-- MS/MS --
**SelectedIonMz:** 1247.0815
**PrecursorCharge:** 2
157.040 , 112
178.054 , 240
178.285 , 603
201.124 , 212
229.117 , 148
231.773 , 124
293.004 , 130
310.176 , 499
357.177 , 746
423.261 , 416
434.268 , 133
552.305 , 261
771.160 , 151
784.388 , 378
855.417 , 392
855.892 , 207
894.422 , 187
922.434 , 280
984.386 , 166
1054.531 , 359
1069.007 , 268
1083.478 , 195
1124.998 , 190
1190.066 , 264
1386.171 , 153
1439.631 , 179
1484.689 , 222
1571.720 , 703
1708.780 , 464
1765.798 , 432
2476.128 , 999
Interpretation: DIQVGNTGHSSVEDAQATMELYK (prob. 99%)
Chemical formula: C104H165N29O40S; Calculated mass: 2492.1489 Da; Precursor error: -0.2 ppm; Backbone bonds with an ion: 12 of 22; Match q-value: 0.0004; From protein: Interferon-stimulated 20 kDa exonuclease-like 2 (Isg20l2, Q3U1G5); Species: Mus musculus; Observed mass: 2492.148 Da
Explained peaks: {"y2": 310.176, "y3": 423.261, "y4": 552.305, "y6": 784.388, "y7": 855.417, "y9": 1054.531, "y13": 1484.689, "y14": 1571.720, "y15": 1708.780, "y16": 1765.798, "y20^2": 1069.007, "b2": 229.117, "b3": 357.177, "b9": 922.434, "b14": 1439.631, "b21-H2O^2": 1083.478, "a2": 201.124}

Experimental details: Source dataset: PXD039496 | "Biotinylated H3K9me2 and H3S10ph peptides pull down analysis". Species of origin: Mus musculus. Experimental condition: strain: EGFP-SSC cell line; material: spermatogonial stem cell lysate; treatment: H3K9me2 peptide bait; time: 48 h differentiation co-culture; extract: biotin-streptavidin peptide pull-down, on-bead digest. The proteins had been digested by trypsin. Instrument = Orbitrap Fusion Lumos. Peaks come from MaxQuant's processed lists, in which most multiply charged fragments are given as 1+.